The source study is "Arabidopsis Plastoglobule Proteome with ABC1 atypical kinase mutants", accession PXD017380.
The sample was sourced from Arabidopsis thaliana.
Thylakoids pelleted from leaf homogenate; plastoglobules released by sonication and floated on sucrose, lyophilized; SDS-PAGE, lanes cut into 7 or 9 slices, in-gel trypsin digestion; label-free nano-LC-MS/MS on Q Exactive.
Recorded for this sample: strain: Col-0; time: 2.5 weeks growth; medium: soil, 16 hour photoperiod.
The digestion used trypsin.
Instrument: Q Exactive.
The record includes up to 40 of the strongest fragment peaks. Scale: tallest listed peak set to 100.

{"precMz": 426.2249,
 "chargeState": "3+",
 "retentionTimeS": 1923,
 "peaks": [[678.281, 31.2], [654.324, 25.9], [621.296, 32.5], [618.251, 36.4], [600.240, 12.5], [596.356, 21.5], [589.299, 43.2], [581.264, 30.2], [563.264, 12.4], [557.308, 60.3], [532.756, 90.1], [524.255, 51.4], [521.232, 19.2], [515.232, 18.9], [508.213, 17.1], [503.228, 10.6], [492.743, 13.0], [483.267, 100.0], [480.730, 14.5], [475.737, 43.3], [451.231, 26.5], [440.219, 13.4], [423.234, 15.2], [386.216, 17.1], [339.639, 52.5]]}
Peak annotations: 581.264 y5 | 440.219 y8++ | 475.737 y9++ | 532.756 y10++ | 589.299 y11++ | 678.281 y6-NH3
Best candidate: VINALANPIDGR, carrying an aluminium ion in place of three protons (+23.958 Da) at an undetermined site [about even]